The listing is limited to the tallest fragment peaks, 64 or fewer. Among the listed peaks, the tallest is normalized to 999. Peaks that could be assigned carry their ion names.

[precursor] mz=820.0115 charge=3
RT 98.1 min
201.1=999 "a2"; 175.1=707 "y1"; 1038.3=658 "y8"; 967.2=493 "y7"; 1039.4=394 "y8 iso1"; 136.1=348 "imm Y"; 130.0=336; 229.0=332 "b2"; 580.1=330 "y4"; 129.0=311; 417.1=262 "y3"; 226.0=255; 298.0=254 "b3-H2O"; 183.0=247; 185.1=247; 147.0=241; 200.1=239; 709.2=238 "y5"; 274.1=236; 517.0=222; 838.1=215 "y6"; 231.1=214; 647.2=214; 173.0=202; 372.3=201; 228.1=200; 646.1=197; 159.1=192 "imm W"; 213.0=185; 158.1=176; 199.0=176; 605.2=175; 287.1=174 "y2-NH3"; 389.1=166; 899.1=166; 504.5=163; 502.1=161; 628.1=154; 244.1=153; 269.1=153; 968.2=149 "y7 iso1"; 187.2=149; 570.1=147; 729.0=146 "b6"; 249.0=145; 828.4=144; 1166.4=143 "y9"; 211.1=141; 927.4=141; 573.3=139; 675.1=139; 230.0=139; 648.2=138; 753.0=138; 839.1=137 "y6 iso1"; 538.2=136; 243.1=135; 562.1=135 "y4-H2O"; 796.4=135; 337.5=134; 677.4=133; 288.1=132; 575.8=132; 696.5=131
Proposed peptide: DLSEM(+15.99)HEWM(+15.99)TQAEEEYLER
ID confidence: high
Calculated mass: 2457.0101 Da
Precursor mass error: +1.1 ppm
Bond coverage: 10 of 18
From protein: Dystrophin (DMD, P11532)
Protein positions: 1165-1183
Residues the ladder does not order: D1-L2, S3-H6, E7-T10, L17-E18

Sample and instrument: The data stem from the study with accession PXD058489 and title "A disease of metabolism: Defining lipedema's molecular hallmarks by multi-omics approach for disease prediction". In terms of species, the sample is from Homo sapiens. Sample conditions: run type: fraction series; material: subcutaneous adipose tissue; fraction: gel slice 1. For digestion, trypsin was used. The mass spectrometer was Orbitrap Fusion Lumos. Fragment tolerance: 0.5 m/z.